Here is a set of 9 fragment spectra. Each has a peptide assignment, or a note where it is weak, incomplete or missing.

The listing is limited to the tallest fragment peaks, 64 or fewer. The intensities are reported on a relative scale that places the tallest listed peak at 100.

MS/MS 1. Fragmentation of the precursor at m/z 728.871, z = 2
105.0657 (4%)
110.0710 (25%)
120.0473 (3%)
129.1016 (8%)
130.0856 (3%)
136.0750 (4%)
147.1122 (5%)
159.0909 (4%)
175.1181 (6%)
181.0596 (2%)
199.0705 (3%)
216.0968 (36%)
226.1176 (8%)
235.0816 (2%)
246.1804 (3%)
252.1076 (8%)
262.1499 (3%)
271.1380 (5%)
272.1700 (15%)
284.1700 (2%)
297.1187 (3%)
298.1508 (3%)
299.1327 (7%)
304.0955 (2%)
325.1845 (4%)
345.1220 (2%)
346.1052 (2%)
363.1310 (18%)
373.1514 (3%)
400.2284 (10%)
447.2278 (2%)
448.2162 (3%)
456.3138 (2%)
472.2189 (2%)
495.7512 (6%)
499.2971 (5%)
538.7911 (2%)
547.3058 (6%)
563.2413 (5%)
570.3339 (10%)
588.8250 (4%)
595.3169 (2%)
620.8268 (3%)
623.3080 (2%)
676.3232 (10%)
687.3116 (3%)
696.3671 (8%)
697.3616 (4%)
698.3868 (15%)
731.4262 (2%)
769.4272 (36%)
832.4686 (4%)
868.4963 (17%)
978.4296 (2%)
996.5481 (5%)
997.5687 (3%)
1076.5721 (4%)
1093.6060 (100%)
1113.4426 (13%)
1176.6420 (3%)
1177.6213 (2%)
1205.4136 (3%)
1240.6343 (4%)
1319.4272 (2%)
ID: SQM(+15.99)PQVAQAVQPR as its M+1 isotope
Assignment confidence: 99%
PTMs: oxidation on M3
Backbone bonds with an ion: 11 of 12
Ion assignments: y10 (1093.6060), y7 (769.4272), b2 (216.0968), b3 (363.1310), y8 (868.4963), y2 (272.1700), y6 (698.3868), y3 (400.2284), y5 (570.3339), int. PQ (226.1176), p-CH4SO++ (696.3671), b3-CH4SO (299.1327), y1 (175.1181), y10++ (547.3058), y4 (499.2971), y9 (996.5481), int. AQA (271.1380), int. PQV (325.1845), y11 (1240.6343), y10-NH3 (1076.5721), y11-CH4SO++ (588.8250), y11-CH4SO (1176.6420), b2-NH3 (199.0705), y11++ (620.8268), b6 (687.3116), int. QM(+15.99)P (373.1514), b3-H2O (345.1220), y10-NH3++ (538.7911), b6-CH4SO (623.3080), int. M(+15.99)PQV (472.2189), int. PQVAQA (595.3169), b3-NH3 (346.1052)

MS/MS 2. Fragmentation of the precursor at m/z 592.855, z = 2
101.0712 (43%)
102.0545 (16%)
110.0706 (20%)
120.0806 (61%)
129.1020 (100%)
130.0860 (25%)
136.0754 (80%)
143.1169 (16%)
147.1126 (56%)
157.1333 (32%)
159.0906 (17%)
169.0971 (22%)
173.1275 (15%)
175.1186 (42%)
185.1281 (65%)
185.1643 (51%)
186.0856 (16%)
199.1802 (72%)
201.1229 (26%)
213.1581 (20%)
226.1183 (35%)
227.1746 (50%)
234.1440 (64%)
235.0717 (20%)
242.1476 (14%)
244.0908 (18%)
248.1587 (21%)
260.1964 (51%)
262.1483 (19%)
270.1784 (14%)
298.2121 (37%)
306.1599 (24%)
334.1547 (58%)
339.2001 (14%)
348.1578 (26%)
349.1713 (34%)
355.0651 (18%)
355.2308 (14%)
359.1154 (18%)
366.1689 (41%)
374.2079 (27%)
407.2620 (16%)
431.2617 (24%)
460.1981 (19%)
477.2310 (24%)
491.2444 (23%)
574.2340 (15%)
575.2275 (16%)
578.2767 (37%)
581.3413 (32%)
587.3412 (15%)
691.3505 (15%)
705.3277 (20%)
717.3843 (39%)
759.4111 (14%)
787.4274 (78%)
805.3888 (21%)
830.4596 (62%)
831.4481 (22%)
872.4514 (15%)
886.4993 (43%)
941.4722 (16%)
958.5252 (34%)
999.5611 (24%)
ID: LALVEQVGQVK as its M+1 isotope
Assignment confidence: 99%
PTMs: none
Backbone bonds with an ion: 5 of 10
Ion assignments: y1-H2O (129.1020), y7 (787.4274), b2 (185.1281), y1 (147.1126), y8 (886.4993), Q immonium (101.0712), b3 (298.2121), a2 (157.1333), y1-NH3 (130.0860), y4 (431.2617), E immonium (102.0545)

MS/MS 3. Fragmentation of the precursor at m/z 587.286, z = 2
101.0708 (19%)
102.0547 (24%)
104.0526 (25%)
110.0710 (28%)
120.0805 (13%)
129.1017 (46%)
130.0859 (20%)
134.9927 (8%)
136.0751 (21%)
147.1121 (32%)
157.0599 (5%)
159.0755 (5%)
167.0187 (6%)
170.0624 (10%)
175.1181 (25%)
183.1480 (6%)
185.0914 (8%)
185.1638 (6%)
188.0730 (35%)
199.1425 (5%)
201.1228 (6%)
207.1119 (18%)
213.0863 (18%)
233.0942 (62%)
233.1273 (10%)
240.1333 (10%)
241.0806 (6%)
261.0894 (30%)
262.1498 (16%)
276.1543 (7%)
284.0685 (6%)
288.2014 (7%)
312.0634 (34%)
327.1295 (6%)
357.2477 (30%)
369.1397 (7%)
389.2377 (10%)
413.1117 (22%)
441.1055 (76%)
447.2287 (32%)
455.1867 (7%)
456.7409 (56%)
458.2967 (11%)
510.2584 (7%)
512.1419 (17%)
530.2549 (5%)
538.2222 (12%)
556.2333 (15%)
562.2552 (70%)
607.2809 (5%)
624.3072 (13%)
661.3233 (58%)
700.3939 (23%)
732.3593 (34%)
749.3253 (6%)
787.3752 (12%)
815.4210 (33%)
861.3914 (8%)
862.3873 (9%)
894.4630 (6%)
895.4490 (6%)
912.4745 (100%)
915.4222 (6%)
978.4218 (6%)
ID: MEPDNQTPLK as its M+1 isotope
Assignment confidence: 99%
PTMs: none
Backbone bonds with an ion: 6 of 9
Ion assignments: y8 (912.4745), a2 (233.0942), y8++ (456.7409), y1-H2O (129.1017), y7 (815.4210), y1 (147.1121), y3 (357.2477), b2 (261.0894), M immonium (104.0526), E immonium (102.0547), y6 (700.3939), y1-NH3 (130.0859), Q immonium (101.0708), int. PDNQT (556.2333), y4 (458.2967), int. PDNQ (455.1867), y8-H2O (894.4630), int. PDN (327.1295), y8-NH3 (895.4490)

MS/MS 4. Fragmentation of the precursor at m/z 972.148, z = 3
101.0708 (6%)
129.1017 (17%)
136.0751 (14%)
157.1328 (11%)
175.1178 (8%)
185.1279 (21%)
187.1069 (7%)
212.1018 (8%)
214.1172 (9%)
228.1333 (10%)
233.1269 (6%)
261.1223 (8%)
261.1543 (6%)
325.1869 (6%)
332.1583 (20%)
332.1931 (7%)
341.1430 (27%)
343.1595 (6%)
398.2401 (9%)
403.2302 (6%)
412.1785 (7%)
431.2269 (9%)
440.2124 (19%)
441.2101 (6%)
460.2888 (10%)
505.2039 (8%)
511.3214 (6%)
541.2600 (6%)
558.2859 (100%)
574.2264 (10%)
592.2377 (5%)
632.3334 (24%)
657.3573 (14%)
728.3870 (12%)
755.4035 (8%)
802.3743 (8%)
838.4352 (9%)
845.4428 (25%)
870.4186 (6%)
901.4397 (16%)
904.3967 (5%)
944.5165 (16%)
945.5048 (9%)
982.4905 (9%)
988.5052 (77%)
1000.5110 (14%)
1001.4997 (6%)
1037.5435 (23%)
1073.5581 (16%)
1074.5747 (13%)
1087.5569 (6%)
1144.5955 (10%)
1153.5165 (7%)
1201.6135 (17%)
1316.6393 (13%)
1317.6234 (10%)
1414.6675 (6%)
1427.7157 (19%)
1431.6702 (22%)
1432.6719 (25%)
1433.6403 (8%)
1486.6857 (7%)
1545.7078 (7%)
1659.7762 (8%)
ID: M(+15.99)TGQASPLVVSVNDAPNEVPYAVPEANK as its M+1 isotope
Assignment confidence: 85%
Alternatives: M(+15.99)TGQASPLVVSVN(+0.98)DAPNEVPYAVPEANK 5%
PTMs: oxidation on M1
Backbone bonds with an ion: 13 of 27
Ion assignments under the best match: y5 (558.2859), y9 (988.5052), int. PNE (341.1430), int. PYA (332.1583), int. PNEV (440.2124), y13 (1427.7157), y1-H2O (129.1017), b9 (901.4397), y6 (657.3573), b10 (1000.5110), Y immonium (136.0751), y7 (728.3870), b6-H2O (574.2264), int. VPYA (431.2269), b10-H2O (982.4905), b8 (802.3743), b5 (505.2039), y3 (332.1931), int. APNE (412.1785), b5-CH4SO (441.2101), b11 (1087.5569), Q immonium (101.0708), y5-NH3 (541.2600), int. NEV (343.1595), y2 (261.1543), b6 (592.2377)

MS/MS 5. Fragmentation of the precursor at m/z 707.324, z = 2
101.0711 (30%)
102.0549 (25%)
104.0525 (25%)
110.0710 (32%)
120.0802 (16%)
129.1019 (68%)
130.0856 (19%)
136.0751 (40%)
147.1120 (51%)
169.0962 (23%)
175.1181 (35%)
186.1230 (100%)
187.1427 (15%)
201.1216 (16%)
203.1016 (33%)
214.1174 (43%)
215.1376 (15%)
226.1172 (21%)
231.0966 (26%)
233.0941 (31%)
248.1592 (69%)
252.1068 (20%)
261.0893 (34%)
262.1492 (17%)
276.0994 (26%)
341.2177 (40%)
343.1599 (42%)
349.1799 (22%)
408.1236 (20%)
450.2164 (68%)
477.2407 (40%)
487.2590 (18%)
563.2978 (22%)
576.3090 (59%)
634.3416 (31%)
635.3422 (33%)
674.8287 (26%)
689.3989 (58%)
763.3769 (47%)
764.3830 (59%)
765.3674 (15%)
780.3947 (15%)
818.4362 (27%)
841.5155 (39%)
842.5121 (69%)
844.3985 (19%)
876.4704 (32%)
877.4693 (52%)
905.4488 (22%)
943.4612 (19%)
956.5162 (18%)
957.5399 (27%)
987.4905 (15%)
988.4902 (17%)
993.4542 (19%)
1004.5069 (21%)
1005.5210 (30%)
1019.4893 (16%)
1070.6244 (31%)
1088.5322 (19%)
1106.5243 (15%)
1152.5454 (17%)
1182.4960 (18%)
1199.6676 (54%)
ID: MEM(+15.99)QLEAISDTK as its M+2 isotope
Assignment confidence: 85%
Alternatives: MEM(+15.99)Q(+0.98)LEAISDTK as its M+1 isotope 15%
PTMs: oxidation on M3
Backbone bonds with an ion: 9 of 11
Ion assignments under the best match: y2 (248.1592), y1-H2O (129.1019), y4 (450.2164), y7 isotope (764.3830), y8 isotope (877.4693), y1 (147.1120), y7 (763.3769), b2 (261.0893), y6 isotope (635.3422), y8 (876.4704), a2 (233.0941), y6 (634.3416), Q immonium (101.0711), E immonium (102.0549), M immonium (104.0525), y5 (563.2978), y9 (1004.5069), b3 (408.1236), y1-NH3 (130.0856), y9-NH3 isotope (988.4902), y9-NH3 (987.4905)

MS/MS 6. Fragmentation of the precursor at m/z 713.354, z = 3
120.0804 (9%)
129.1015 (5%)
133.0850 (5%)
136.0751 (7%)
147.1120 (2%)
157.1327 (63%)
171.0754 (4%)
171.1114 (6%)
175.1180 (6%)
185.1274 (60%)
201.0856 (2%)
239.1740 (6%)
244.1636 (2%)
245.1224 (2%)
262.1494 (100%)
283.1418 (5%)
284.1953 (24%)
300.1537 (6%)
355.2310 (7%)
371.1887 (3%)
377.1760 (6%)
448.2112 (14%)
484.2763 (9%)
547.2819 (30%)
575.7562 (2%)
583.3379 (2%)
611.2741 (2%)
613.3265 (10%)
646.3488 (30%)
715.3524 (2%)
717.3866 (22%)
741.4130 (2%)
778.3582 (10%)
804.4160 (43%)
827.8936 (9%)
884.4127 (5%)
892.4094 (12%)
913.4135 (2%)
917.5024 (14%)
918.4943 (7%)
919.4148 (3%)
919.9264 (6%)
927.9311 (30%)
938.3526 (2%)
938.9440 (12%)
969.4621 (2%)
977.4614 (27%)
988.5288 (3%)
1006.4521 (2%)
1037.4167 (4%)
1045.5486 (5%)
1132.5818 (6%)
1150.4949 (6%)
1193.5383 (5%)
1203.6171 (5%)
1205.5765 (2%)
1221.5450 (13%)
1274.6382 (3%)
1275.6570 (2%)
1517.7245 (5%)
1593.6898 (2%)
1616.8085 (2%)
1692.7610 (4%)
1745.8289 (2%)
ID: AIVAEVNEAASGALSAVVADSR + a potassium ion in place of a proton (+37.956 Da) (site open)
Assignment confidence: 90%
Ion assignments: y2 (262.1494), a2 (157.1327), b2 (185.1274), y8 (804.4160), y5 (547.2819), y19++ (927.9311), y6 (646.3488), y20++ (977.4614), b3 (284.1953), y7 (717.3866), y4 (448.2112), y9 (917.5024), b13 (1221.5450), y18++ (892.4094), y16++ (778.3582), y17++ (827.8936), b5 (484.2763), b4 (355.2310), y1 (175.1180), int. VA (171.1114), b12 (1150.4949), y3 (377.1760), int. VAE (300.1537), y12 (1132.5818), y11 (1045.5486), y13 (1203.6171), y10 (988.5288), y19-NH3++ (919.4148), int. AE (201.0856), y2-NH3 (245.1224), b6 (583.3379), b10 (1006.4521)

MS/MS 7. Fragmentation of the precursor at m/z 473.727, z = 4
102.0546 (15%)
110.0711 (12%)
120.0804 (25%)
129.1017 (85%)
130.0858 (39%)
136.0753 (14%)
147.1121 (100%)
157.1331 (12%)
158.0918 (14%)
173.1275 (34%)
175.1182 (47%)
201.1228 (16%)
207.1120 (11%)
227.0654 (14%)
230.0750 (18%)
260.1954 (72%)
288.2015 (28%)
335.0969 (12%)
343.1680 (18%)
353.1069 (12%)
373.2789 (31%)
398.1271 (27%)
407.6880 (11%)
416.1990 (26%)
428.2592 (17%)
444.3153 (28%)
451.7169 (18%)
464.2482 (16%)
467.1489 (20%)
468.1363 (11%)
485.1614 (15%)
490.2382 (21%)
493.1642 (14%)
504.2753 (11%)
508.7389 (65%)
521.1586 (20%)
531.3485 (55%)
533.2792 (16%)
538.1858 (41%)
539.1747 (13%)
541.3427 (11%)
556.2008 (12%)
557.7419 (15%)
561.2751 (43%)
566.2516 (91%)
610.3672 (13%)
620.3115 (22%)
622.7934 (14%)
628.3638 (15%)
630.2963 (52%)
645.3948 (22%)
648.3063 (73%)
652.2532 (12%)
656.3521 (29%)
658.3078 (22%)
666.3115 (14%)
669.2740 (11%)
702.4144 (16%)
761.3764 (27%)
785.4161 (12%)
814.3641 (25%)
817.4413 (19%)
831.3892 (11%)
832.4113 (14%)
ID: ARDFASIDNAP(+15.99)EERER
Assignment confidence: 70%
Alternatives: anything else 30%
Ion assignments: y9++ (566.2516), b6 (648.3063), y8++ (508.7389), b6-H2O (630.2963), y1 (175.1182), b5 (561.2751), y6++ (416.1990), F immonium (120.0804), y6-NH3 (814.3641), a6 (620.3115), b4 (490.2382), b3 (343.1680), y7++ (451.7169), a5 (533.2792), y9-NH3++ (557.7419), E immonium (102.0546), y11++ (666.3115), y10++ (622.7934), y1-NH3 (158.0918), y6-NH3++ (407.6880), y6 (831.3892)

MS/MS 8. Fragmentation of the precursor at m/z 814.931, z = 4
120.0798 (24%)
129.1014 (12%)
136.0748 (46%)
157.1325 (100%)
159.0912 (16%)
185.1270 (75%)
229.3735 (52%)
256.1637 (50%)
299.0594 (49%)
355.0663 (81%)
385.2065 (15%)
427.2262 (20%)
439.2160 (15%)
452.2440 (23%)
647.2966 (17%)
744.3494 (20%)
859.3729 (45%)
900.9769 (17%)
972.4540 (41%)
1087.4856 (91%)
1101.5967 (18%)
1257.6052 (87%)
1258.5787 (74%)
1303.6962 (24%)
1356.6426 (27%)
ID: AIALEELQQHAVALGANAVVGIDLDYETFGK as its M+1 isotope
Assignment confidence: 90%
PTMs: none
Backbone bonds with an ion: 11 of 30
Ion assignments: a2 (157.1325), y9 (1087.4856), y11 (1257.6052), b2 (185.1270), b3 (256.1637), Y immonium (136.0748), y7 (859.3729), y8 (972.4540), y12 (1356.6426), b12 (1303.6962), F immonium (120.0798), y4 (452.2440), y6 (744.3494), b18++ (900.9769), int. VGID (385.2065), y1-H2O (129.1014)

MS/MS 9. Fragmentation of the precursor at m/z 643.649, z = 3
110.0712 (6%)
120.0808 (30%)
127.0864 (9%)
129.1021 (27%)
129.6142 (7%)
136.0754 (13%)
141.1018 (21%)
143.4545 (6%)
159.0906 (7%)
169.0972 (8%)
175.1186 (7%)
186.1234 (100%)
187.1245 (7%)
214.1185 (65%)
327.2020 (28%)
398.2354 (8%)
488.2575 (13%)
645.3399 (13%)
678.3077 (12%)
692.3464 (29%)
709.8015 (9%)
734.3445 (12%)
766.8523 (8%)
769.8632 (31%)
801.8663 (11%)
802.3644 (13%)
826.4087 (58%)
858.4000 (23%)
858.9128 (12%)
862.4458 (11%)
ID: NVIAIGAGM(+15.99)SDGIGFGANAR with a sodium ion in place of a proton (+21.982 Da); the site is not settled
Assignment confidence: 40%
Alternatives: anything else 60%
Ion assignments: a2 (186.1234), b2 (214.1185), b9-NH3 (826.4087), y17-CH4SO++ (769.8632), F immonium (120.0808), y7 (692.3464), b3 (327.2020), y18++ (858.4000), y5 (488.2575), y17++ isotope (802.3644), y9 (862.4458), y17++ (801.8663), y15++ (709.8015), b4 (398.2354), a2 isotope (187.1245), y1 (175.1186)

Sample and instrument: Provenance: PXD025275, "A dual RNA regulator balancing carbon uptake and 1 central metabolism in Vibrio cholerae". The specimen is from Vibrio cholerae O1 biovar El Tor str. N16961. Sample conditions: material: cell lysate immunoprecipitate; genotype: wild type with SPA-tagged vcdP over-expression plasmid; treatment: anti-FLAG pull-down; medium: LB; time: mid-log phase. Digestion: trypsin. Acquired on Q Exactive Plus with HCD.